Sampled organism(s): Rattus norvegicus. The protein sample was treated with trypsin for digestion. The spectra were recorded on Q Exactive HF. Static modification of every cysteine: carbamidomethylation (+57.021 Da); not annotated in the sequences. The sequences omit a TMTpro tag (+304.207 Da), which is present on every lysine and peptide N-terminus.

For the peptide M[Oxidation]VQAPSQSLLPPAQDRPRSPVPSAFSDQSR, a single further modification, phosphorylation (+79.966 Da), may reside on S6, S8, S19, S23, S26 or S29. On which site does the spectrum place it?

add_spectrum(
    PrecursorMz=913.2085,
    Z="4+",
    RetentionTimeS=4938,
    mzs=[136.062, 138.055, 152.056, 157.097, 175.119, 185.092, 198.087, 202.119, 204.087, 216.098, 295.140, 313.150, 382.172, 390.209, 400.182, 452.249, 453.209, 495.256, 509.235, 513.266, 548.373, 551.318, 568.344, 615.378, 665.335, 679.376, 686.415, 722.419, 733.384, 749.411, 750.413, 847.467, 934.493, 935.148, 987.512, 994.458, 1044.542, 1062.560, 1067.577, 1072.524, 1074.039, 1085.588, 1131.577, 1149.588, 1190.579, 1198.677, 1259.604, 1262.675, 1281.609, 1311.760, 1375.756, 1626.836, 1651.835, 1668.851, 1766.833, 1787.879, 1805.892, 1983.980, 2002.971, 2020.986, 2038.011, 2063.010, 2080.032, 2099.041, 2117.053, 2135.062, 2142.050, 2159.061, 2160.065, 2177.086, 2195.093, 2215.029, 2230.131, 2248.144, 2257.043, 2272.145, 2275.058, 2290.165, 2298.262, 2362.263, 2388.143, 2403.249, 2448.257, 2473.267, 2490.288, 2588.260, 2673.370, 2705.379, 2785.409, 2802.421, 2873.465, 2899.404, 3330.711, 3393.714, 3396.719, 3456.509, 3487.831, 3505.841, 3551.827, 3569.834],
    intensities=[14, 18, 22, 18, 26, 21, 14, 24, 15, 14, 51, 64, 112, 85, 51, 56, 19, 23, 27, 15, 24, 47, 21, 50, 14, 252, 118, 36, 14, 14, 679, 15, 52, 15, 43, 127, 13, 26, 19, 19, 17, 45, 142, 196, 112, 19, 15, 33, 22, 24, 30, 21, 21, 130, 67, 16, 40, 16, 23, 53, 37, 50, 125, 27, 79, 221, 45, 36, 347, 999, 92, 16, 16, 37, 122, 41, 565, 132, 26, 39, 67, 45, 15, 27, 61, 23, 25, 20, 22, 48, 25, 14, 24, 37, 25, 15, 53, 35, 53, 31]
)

S19 accounts for y9 at 994.458 and y11 at 1190.579, which S23 cannot do. y9 at 994.458 and y11 at 1190.579: consistent with S19, not with S26. Take y3 at 390.209, y9 at 994.458 and y11 at 1190.579: this evidence fits S19 and not S29. S19 carries the modification: M[Oxidation]VQAPSQSLLPPAQDRPRS[Phospho]PVPSAFSDQSR.

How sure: 99%
Annotation:
- y1, 175.119
- y3, 390.209
- y9, 994.458
- y11, 1190.579
- y15, 1766.833
- y20, 2275.058
- y21, 2388.143
- y23, 2588.260
- b1, 452.249
- b2, 551.318
- b3, 679.376
- b4, 750.413
- b5, 847.467
- b6, 934.493
- b7, 1062.560
- b8, 1149.588
- b9, 1262.675
- b10, 1375.756
- y12-H3PO4, 1259.604
- y15-H3PO4, 1668.851
- y19-H3PO4, 2080.032
- y20-H3PO4, 2177.086
- y20-H2O, 2257.043
- y21-H3PO4, 2290.165
- y22-H3PO4, 2403.249
- y23-H3PO4, 2490.288
- y25-H3PO4, 2705.379
- y26-H3PO4, 2802.421
- y27-H3PO4, 2873.465
- b3-CH4SO, 615.378
- b4-CH4SO, 686.415
- b4-NH3, 733.384
- b7-H2O, 1044.542
- b8-CH4SO, 1085.588
- b8-H2O, 1131.577
- b9-CH4SO, 1198.677
- b10-CH4SO, 1311.760
- b19-H3PO4, 2362.263
- a4, 722.419
- internal PS-CO, 157.097
- internal PS, 185.092
- internal SQ-H2O, 198.087
- internal SQ, 216.098
- internal PSQ-H2O, 295.140
- internal PSQ, 313.150
- internal PSQS, 400.182
- internal PPAQD, 509.235
- internal PSQSL, 513.266
- internal PPAQDR, 665.335